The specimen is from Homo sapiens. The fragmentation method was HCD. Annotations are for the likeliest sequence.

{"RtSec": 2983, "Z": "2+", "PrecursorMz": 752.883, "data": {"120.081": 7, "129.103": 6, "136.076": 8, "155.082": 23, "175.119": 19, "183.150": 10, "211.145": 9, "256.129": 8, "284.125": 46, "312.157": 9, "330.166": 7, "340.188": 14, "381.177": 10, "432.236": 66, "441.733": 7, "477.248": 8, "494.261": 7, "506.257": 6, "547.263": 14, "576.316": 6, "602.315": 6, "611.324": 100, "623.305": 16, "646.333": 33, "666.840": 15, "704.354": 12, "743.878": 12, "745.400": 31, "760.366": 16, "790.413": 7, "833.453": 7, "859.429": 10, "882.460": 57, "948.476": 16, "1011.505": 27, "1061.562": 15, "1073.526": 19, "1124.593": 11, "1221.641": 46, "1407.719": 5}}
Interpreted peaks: y1 175.119 | y3 432.236 | y4 547.263 | y5 646.333 | y6 745.400 | y7 882.460 | y7 2+ 441.733 | y8 1011.505 | y8 2+ 506.257 | y9 1124.593 | y10 1221.641 | y10 2+ 611.324 | y12 2+ 704.354 | b2 155.082 | b3 284.125 | b4 381.177 | b5 494.261 | b6 623.305 | b7 760.366 | b8 859.429 | b10 1073.526 | y10-H2O 2+ 602.315 | y11-H2O 2+ 666.840 | a3 256.129 | precursor-H2O 2+ 743.878 | int PL-CO 183.150 | int PL 211.145 | int EPL 340.188 | int PLEH 477.248 | int PLEHV 576.316
Putative peptide: PGEPLEHVVDWAR, 99%
Molecular formula: C68H101N19O20
Matched intensity: 88%
Cleavages seen: 11 of 12
Source protein: Interleukin-27 receptor subunit alpha (IL27RA, Q6UWB1)
Location: 345-357
Taxon: Homo sapiens
Precursor neutral mass: 1503.751 Da
Order not shown by the fragments: W11-A12